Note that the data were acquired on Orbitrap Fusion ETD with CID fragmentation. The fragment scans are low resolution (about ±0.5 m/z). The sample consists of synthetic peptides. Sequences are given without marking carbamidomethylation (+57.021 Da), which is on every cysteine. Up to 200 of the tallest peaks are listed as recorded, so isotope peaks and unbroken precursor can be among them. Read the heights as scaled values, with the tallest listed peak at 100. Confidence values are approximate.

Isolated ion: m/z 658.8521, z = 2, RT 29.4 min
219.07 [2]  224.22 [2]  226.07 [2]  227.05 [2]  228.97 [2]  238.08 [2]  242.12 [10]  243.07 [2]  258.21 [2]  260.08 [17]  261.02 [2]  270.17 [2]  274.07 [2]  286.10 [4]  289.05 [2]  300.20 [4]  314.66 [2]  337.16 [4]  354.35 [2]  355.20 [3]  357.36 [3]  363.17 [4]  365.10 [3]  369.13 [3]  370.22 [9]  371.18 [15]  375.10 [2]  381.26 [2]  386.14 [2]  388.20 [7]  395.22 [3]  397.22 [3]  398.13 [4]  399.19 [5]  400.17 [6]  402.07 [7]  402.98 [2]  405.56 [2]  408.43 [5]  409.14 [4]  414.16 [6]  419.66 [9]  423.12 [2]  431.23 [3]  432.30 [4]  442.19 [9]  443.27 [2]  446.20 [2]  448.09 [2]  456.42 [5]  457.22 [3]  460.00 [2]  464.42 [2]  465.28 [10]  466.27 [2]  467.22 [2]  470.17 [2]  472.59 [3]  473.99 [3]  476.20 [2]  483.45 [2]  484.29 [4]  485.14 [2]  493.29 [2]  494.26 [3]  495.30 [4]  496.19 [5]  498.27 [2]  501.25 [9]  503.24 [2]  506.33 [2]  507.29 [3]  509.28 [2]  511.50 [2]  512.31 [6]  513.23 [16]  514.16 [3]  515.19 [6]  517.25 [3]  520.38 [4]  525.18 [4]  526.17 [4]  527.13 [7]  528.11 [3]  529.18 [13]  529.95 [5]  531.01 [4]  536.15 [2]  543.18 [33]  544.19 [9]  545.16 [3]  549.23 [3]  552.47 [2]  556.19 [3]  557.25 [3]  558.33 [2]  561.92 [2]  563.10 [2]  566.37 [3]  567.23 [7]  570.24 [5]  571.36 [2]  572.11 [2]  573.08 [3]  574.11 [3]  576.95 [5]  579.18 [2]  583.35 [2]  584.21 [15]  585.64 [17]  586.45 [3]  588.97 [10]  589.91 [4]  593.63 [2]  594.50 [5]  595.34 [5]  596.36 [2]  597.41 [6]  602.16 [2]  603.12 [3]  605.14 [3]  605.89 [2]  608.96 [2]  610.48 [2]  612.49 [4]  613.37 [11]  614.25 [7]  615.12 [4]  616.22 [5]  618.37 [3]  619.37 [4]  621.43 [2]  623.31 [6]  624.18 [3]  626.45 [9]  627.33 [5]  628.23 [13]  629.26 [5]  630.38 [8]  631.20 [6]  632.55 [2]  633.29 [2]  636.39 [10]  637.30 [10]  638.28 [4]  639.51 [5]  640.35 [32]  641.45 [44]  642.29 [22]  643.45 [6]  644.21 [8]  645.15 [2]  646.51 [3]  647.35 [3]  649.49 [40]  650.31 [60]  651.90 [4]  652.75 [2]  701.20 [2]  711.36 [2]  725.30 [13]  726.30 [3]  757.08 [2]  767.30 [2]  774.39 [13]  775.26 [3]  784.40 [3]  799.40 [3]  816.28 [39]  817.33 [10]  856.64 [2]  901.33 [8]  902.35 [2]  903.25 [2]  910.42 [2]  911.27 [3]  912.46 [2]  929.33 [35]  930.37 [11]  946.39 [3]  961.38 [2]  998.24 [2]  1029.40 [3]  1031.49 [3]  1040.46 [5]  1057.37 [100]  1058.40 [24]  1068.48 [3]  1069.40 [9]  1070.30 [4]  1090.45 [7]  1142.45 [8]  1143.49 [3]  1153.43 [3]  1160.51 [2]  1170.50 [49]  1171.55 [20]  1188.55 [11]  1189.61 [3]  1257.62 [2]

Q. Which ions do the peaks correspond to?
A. y(2)-H2O (242.12); y(2) (260.08); b(2) (286.10); y(3)-H2O (370.22); y(3)-NH3 (371.18); a(3) (386.14); y(3) (388.20); b(3) (414.16); b(7)^2+ (465.28); y(4) (501.25); a(4) (515.19); b(4)-H2O (525.18); b(4)-NH3 (526.17); b(8)^2+ (529.18); b(4) (543.18); b(4) M+1 (544.19); a(5) (628.23); y(5)-NH3 (644.21); y(5)-NH3 M+1 (645.15); precursor-H2O^2+ (650.31); y(6) (774.39); y(6) M+1 (775.26); b(6) (816.28); b(6) M+1 (817.33); a(7) (901.33); b(7) (929.33); b(7) M+1 (930.37); y(8) (1031.49); b(8) (1057.37); b(8) M+1 (1058.40); y(9) (1160.51); b(9) (1170.50); b(9) M+1 (1171.55)

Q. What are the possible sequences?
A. {"REQELCLQLK": "99%"}

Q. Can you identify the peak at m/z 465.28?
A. m/z 465.28 is assigned as b(7)^2+, that is, the first 7 residues (REQELCL), charge 2+.

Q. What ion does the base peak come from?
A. m/z 1057.37 is labelled b(8), which refers to the first 8 residues (REQELCLQ), charge 1+.

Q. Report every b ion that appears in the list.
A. b2, b3, b4, b6, b7, b8 and b9.